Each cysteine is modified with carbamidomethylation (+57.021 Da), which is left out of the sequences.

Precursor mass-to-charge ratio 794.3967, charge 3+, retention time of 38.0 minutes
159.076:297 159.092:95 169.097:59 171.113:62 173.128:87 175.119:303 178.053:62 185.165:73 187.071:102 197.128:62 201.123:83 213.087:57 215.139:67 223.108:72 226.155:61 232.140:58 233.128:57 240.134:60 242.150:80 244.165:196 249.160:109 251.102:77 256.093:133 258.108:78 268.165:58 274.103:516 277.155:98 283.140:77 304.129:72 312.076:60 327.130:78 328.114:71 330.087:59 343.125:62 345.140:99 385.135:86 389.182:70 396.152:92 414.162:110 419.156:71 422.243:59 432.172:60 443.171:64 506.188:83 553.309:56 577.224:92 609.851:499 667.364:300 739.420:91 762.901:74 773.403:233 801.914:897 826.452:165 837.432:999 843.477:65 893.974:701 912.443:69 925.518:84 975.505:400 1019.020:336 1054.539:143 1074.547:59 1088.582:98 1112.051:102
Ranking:
  SADASYLAGPDDIYVSPSQIRR [confident, 99%]
Mods: none | Monoisotopic mass: 2380.1659 Da | Error: +1.0 ppm | Share of listed intensity explained: 79% | Precursor neutral mass: 2380.168 Da | Order not shown by the fragments: S1-A2, P10-D11, Y14-V15, S16-R21
Ion assignments: 175.119 y1 +R; 843.477 y7; 422.243 y7(2+); 553.309 y9(2+) +YV; 609.851 y10(2+) +I; 667.364 y11(2+) +D; 773.403 y13(2+) +PD; 801.914 y14(2+) +G; 837.432 y15(2+) +A; 893.974 y16(2+) +L; 975.505 y17(2+) +Y; 1019.020 y18(2+) +S; 1054.539 y19(2+) +A; 1112.051 y20(2+) +D; 159.076 b2 +SA; 274.103 b3 +D; 345.140 b4 +A; 432.172 b5 +S; 739.420 y6-NH3; 826.452 y7-NH3; 925.518 y8-NH3; 1088.582 y9-NH3; 256.093 b3-H2O; 327.130 b4-H2O; 414.162 b5-H2O; 577.224 b6-H2O; 187.071 int AD; 213.087 int PD; 223.108 int SY-CO; 242.150 int QI; 249.160 int YL-CO; 251.102 int SY; 258.108 int ADA; 277.155 int YL; 328.114 int PDD; 385.135 int GPDD

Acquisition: Proteins were cut into peptides with trypsin. How were the spectra acquired? On Orbitrap Fusion Lumos, using HCD.